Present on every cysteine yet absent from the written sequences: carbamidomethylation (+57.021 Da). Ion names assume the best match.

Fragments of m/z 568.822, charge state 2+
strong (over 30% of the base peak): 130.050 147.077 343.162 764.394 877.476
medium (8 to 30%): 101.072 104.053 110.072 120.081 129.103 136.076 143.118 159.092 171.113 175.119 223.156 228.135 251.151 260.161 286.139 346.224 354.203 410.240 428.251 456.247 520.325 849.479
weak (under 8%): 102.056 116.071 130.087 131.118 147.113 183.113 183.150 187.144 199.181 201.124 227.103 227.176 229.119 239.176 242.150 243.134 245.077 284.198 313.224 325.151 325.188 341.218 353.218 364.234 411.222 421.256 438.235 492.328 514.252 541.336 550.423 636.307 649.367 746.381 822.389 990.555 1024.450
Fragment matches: imm(Q) at 101.07, imm(E) at 102.06, imm(H) at 110.07, y1-NH3 at 130.05, int. LG-CO at 143.12, y1 at 147.08, int. LG at 171.11, int. LL-CO at 199.18, int. VE-CO at 201.12, a2 at 223.16, int. LL at 227.18, int. VE at 229.12, y2-H2O at 242.15, y2-NH3 at 243.13, int. ED at 245.08, b2 at 251.15, y2 at 260.16, int. LLG at 284.20, int. GVE at 286.14, b6++ at 325.19, b3-H2O at 346.22, b3 at 364.23, b4 at 421.26, a5 at 492.33, b5 at 520.33, b6 at 649.37, b7-H2O at 746.38, b7 at 764.39, a8 at 849.48, b8 at 877.48, b9 at 990.56
Candidates, best first:
1. HLLGVEDLLQ (99%)
Modified residues: none
Calculated monoisotopic mass: 1135.6237 Da
Explained intensity: 63%
Bonds covered: 8 of 9
Protein match: Spectrin beta chain (LOC116290061, A0A6P8HCV3)
Protein positions: 596-605
Neutral mass: 1135.629 Da

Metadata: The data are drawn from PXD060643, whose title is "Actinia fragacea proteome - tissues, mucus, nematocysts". Species sampled: Actinia fragacea. The sample: extract: SDT buffer protein extract, trypsin digest. Digestion was done with trypsin. Mass spectrometer: Q Exactive HF. Fragmentation method: HCD.